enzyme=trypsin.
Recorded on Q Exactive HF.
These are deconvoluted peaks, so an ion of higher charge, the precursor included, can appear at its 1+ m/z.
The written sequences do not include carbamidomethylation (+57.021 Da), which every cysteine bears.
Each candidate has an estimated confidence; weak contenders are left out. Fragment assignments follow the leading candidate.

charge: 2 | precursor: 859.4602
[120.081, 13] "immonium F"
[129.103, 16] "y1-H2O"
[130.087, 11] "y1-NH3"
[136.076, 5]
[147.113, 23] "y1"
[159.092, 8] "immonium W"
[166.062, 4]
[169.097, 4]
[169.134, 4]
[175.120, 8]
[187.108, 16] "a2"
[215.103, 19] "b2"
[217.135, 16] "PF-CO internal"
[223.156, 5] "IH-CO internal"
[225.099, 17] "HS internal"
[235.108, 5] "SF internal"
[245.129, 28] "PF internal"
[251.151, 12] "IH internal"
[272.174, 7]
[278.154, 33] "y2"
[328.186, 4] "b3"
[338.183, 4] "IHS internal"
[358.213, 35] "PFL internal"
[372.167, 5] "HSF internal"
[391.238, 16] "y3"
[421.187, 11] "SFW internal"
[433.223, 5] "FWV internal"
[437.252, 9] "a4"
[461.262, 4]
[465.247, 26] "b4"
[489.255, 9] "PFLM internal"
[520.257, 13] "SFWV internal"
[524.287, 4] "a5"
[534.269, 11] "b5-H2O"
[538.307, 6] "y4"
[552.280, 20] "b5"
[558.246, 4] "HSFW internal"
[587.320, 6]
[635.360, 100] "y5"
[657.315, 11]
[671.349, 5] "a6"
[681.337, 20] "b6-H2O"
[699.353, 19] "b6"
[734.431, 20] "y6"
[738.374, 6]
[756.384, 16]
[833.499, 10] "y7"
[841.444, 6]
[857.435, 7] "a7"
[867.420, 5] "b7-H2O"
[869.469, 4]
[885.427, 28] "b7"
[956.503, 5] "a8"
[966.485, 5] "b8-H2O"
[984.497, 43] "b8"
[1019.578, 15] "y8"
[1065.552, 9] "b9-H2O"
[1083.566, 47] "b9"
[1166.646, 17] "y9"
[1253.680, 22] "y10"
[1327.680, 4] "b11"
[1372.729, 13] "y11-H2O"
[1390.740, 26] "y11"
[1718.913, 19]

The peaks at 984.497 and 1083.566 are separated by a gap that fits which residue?
Gap 99.069: valine (V), residue mass 99.068.

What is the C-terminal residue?
Lysine, K.

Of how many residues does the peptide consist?
A total of 14 residues.

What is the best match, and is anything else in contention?
DVIHSFWVVPFLMK (99%)

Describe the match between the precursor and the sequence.
The calculated m/z equals 859.4604; accordingly, the error equals -0.2 ppm.